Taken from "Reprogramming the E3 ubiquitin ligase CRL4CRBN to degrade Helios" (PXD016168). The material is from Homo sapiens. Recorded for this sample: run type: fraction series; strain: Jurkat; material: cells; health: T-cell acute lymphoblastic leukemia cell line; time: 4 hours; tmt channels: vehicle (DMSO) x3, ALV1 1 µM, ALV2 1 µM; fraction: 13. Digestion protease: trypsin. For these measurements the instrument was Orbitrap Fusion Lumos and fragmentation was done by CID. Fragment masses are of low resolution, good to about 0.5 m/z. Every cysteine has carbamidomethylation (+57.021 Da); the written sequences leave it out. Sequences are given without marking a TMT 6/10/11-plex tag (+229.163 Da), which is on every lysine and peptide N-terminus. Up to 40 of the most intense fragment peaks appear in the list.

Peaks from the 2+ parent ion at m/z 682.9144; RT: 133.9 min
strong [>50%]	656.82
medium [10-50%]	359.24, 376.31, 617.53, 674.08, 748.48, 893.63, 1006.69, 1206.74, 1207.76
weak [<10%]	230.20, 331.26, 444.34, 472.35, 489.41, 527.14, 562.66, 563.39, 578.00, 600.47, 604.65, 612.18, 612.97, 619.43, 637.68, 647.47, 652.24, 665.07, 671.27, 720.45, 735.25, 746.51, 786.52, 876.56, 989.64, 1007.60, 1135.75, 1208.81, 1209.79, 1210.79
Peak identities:
* 376.31 = y(1)
* 489.41 = y(2)
* 617.53 = y(3)
* 746.51 = y(4)
* 893.63 = y(5)
* 1006.69 = y(6)
* 359.24 = b(1)
* 472.35 = b(2)
* 619.43 = b(3)
* 748.48 = b(4)
* 876.56 = b(5)
* 600.47 = y(3)-NH3
* 331.26 = a(1)
* 444.34 = a(2)
* 720.45 = a(4)
* 674.08 = p-H2O^2
* 1007.60 = y(6)+i
Best match: ELFEQLK, 0.99
Mods: only the fixed ones; Elemental formula: C58[13C]8H107N11[15N]2O17; Monoisotopic mass: 1363.8117 Da; Mass error: +1.9 ppm; Matched intensity: 40%; Bond coverage: 6 of 6; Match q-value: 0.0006